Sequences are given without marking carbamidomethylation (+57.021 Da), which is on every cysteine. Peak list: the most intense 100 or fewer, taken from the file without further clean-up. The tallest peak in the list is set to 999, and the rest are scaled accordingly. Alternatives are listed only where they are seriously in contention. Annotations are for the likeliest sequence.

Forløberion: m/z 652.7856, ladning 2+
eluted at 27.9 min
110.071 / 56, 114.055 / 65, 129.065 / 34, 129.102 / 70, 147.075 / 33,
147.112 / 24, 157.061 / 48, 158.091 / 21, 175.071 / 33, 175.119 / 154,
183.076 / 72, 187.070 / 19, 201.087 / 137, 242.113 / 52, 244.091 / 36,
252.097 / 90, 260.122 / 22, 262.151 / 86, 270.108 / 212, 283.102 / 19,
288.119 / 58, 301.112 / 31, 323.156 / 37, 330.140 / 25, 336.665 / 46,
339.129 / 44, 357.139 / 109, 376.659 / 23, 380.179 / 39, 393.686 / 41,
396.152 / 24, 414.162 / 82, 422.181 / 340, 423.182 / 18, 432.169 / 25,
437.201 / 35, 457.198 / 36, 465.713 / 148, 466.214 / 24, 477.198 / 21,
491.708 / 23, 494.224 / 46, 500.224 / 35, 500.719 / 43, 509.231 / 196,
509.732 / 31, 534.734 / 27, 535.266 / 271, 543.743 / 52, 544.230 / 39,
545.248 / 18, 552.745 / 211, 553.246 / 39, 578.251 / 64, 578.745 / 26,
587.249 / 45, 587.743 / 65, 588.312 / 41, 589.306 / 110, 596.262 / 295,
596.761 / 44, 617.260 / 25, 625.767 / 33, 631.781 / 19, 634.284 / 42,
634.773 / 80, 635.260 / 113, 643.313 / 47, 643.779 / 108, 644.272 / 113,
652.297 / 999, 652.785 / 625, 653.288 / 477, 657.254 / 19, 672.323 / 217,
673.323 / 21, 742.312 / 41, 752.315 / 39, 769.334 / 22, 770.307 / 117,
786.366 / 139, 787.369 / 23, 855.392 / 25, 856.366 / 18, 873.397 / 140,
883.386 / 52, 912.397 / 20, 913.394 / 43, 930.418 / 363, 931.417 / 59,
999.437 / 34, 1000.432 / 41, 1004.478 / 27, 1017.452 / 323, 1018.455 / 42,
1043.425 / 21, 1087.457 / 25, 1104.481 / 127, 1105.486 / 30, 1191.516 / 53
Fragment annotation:
| m/z | ion |
|---|---|
| 110.071 | imm H |
| 114.055 | b1 |
| 147.075 | int(SS-CO) |
| 157.061 | int(SS-H2O) |
| 158.091 | y1-NH3 |
| 175.071 | int(SS) |
| 175.119 | y1 |
| 183.076 | b2-H2O |
| 201.087 | b2 |
| 260.122 | a3 |
| 262.151 | y2 |
| 270.108 | b3-H2O |
| 288.119 | b3 |
| 357.139 | b4-H2O |
| 393.686 | y6^2+ |
| 414.162 | b5-H2O |
| 422.181 | y3 |
| 423.182 | y3 iso1 |
| 432.169 | b5 |
| 437.201 | y7^2+ |
| 457.198 | y8-NH3^2+ |
| 465.713 | y8^2+ |
| 466.214 | y8^2+ iso1 |
| 500.224 | y9-H2O^2+ |
| 500.719 | y9-NH3^2+ |
| 509.231 | y9^2+ |
| 509.732 | y9^2+ iso1 |
| 535.266 | y4 |
| 543.743 | y10-H2O^2+ |
| 544.230 | y10-NH3^2+ |
| 552.745 | y10^2+ |
| 553.246 | y10^2+ iso1 |
| 587.743 | y11-NH3^2+ |
| 596.262 | y11^2+ |
| 596.761 | y11^2+ iso1 |
| 643.779 | precursor-H2O^2+ |
| 644.272 | precursor-NH3^2+ |
| 652.785 | precursor^2+ |
| 653.288 | precursor^2+ iso1 |
| 672.323 | y5 |
| 673.323 | y5 iso1 |
| 742.312 | a8 |
| 769.334 | y6-NH3 |
| 770.307 | b8 |
| 786.366 | y6 |
| 787.369 | y6 iso1 |
| 855.392 | y7-H2O |
| 856.366 | y7-NH3 |
| 873.397 | y7 |
| 883.386 | b9 |
| 913.394 | y8-NH3 |
| 930.418 | y8 |
| 931.417 | y8 iso1 |
| 999.437 | y9-H2O |
| 1000.432 | y9-NH3 |
| 1017.452 | y9 |
| 1018.455 | y9 iso1 |
| 1043.425 | b10 |
| 1087.457 | y10-NH3 |
| 1104.481 | y10 |
| 1105.486 | y10 iso1 |
| 1191.516 | y11 |
Potential peptides:
#1 (ac)-ASSSGSNHICSR - 0.99
Precursor mass error: -0.7 ppm
Backbone bonds with an ion: 11 of 11
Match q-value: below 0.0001
Order not shown by the fragments: none

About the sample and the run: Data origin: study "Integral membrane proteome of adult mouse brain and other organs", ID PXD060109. Sample species: Mus musculus. Proteins were subjected to digestion with trypsin.